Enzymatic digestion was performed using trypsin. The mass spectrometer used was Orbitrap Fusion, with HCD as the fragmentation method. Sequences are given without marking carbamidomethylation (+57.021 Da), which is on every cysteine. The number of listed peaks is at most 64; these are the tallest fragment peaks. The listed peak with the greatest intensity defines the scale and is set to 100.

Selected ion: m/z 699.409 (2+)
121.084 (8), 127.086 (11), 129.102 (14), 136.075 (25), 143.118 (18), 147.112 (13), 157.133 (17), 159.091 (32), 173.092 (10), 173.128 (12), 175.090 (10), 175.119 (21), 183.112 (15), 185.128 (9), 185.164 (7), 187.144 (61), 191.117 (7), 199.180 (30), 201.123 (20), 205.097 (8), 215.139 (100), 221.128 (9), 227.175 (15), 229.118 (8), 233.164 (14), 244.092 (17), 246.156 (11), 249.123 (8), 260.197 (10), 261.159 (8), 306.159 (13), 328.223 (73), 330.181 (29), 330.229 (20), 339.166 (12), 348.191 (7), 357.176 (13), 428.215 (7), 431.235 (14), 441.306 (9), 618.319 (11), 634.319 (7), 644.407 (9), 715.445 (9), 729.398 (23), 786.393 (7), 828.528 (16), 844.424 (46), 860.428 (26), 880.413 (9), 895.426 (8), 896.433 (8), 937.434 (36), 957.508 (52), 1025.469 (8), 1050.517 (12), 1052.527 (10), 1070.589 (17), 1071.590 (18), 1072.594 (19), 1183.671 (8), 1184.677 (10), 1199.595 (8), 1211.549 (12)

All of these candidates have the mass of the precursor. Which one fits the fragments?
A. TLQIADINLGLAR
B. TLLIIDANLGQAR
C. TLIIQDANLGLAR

Option B: TLLIIDANLGQAR.

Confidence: 99%
Peak annotations:
m/z 175.119: y1
m/z 187.144: a2
m/z 215.139: b2
m/z 246.156: y2
m/z 328.223: b3
m/z 431.235: y4
m/z 441.306: b4
m/z 729.398: y7
m/z 844.424: y8
m/z 957.508: y9
m/z 1070.589: y10
m/z 1071.590: y10 iso1
m/z 1072.594: y10 iso2
m/z 1183.671: y11
m/z 1184.677: y11 iso1